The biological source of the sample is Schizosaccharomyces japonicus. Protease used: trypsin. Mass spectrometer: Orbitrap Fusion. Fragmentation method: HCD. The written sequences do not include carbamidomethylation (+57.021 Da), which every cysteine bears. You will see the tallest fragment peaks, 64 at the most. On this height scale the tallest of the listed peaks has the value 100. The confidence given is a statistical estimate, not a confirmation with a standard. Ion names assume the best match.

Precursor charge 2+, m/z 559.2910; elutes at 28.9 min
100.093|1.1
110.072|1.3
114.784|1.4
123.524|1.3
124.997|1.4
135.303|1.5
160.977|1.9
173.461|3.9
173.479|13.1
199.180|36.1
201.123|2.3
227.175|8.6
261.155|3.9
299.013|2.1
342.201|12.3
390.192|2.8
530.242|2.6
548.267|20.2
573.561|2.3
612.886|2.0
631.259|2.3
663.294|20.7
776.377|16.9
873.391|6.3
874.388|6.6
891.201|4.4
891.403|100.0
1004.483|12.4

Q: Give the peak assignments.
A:
| m/z | ion |
|---|---|
| 261.155 | y2+ +NK |
| 548.267 | y5+ +GTE |
| 663.294 | y6+ +D |
| 776.377 | y7+ +L |
| 891.403 | y8+ +D |
| 1004.483 | y9+ +I |
| 227.175 | b2+ +LI |
| 342.201 | b3+ +D |
| 873.391 | y8-H2O+ |
| 199.180 | a2+ |
| 874.388 | y8-H2O+ iso1 |

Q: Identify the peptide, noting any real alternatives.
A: LIDLDGTENK
Est. probability: 99%
Close rivals: none

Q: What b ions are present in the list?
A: b2 and b3.

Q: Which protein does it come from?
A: phosphopyruvate hydratase (SJAG_02369, B6K2A1), residues 94 to 103; it is shared, with other genes numbering 2.

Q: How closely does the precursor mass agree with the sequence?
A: Calculation gives m/z 559.2904, hence an error of +1.1 ppm.